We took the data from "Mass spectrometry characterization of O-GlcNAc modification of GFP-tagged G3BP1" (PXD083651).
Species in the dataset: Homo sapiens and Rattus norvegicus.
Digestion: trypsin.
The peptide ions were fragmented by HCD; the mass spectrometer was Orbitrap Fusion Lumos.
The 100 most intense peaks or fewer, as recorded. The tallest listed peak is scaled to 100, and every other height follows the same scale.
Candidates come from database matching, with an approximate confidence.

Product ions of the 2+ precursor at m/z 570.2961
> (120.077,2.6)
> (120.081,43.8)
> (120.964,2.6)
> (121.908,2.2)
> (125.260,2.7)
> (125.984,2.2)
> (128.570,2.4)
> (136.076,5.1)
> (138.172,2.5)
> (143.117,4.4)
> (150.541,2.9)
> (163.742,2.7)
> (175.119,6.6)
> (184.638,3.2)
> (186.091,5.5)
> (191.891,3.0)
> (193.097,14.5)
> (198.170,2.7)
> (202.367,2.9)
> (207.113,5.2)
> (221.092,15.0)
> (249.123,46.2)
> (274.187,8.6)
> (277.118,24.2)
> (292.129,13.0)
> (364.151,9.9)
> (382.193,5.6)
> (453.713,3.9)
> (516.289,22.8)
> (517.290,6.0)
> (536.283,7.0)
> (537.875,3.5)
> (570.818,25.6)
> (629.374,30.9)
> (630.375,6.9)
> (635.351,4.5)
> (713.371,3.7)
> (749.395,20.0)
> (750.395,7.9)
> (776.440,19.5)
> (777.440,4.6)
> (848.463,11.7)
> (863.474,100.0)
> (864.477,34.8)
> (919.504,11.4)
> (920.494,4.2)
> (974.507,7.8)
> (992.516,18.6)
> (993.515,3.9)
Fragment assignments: imm F = 120.081 | imm Y = 136.076 | y1 = 175.119 | a2 = 193.097 | b2 = 221.092 | y2 = 274.187 | b3 = 292.129 | y4 = 536.283 | y5 = 635.351 | y6 = 749.395 | y6 isotope = 750.395 | y7 = 848.463 | y8 = 919.504
Call: GYAVNVFDVR [very high, 99%]
Modifications: none
Formula: C52H78N14O15
Precursor error: +0.5 ppm
Share of listed intensity explained: 28%
Bonds covered: 7 of 9
Source protein: Sterol-4-alpha-carboxylate 3-dehydrogenase, decarboxylating (Nsdhl, Q5PPL3)
Position in protein: 50-59
Taxon: Rattus norvegicus
Observed mass: 1138.578 Da